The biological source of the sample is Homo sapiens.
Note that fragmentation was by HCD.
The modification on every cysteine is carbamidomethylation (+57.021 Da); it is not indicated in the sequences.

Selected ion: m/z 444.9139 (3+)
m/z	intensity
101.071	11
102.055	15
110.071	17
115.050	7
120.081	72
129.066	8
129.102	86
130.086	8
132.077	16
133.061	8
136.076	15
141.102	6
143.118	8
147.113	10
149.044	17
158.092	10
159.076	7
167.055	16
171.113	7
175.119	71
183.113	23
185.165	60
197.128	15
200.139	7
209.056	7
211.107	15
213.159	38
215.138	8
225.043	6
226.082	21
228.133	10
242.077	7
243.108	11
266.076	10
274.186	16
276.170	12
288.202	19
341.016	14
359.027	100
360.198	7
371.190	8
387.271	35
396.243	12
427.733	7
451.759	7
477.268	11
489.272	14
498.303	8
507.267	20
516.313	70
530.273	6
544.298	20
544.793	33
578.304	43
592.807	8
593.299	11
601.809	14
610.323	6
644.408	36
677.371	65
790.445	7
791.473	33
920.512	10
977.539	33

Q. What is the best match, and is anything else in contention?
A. LNQGEFKELVR, 99%

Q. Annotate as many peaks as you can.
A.
  101.07 immonium Q
  102.06 immonium E
  120.08 immonium F
  158.09 y_1-NH3
  175.12 y_1
  185.17 int LV-CO
  200.14 a_2
  211.11 b_2-NH3
  213.16 int LV
  228.13 b_2
  243.11 int NQ
  274.19 y_2
  276.17 int FK
  387.27 y_3
  396.24 y_6++
  451.76 y_7-H2O++
  489.27 y_8++
  498.30 y_4-H2O
  516.31 y_4
  530.27 b_9++
  544.30 y_9-H2O++
  544.79 y_9-NH3++
  601.81 y_10-NH3++
  610.32 y_10++
  644.41 y_5
  791.47 y_6
  920.51 y_7
  977.54 y_8